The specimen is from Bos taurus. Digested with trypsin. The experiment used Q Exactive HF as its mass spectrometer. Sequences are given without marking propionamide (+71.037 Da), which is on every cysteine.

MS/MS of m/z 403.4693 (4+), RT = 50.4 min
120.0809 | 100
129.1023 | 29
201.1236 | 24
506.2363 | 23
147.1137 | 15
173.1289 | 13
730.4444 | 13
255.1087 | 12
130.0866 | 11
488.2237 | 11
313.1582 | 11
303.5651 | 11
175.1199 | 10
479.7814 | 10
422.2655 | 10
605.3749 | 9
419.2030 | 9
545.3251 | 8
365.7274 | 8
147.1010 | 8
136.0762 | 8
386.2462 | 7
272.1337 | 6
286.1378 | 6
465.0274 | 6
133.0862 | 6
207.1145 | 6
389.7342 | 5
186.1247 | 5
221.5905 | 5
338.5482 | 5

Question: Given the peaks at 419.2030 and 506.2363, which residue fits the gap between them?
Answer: A difference of 87.0333 is observed; it matches serine (S), residue mass 87.0320.

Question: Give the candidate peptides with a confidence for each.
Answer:
  DRFSFDLGKGEVIK | 99%

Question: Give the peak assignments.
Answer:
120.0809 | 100 [immonium F]
129.1023 | 29 [y(1)-H2O]
201.1236 | 24 [n/a]
506.2363 | 23 [b(4)]
147.1137 | 15 [y(1)]
173.1289 | 13 [n/a]
730.4444 | 13 [y(7)]
255.1087 | 12 [b(2)-NH3]
130.0866 | 11 [y(1)-NH3]
488.2237 | 11 [b(4)-H2O]
313.1582 | 11 [n/a]
303.5651 | 11 [n/a]
175.1199 | 10 [n/a]
479.7814 | 10 [y(9) 2+]
422.2655 | 10 [y(8) 2+]
605.3749 | 9 [n/a]
419.2030 | 9 [b(3)]
545.3251 | 8 [y(5)]
365.7274 | 8 [y(7) 2+]
147.1010 | 8 [n/a]
136.0762 | 8 [n/a]
386.2462 | 7 [n/a]
272.1337 | 6 [b(2)]
286.1378 | 6 [internal-DLG]
465.0274 | 6 [n/a]
133.0862 | 6 [n/a]
207.1145 | 6 [n/a]
389.7342 | 5 [n/a]
186.1247 | 5 [internal-GK]
221.5905 | 5 [n/a]
338.5482 | 5 [n/a]

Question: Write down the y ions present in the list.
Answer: y1, y5, y7, y8 and y9.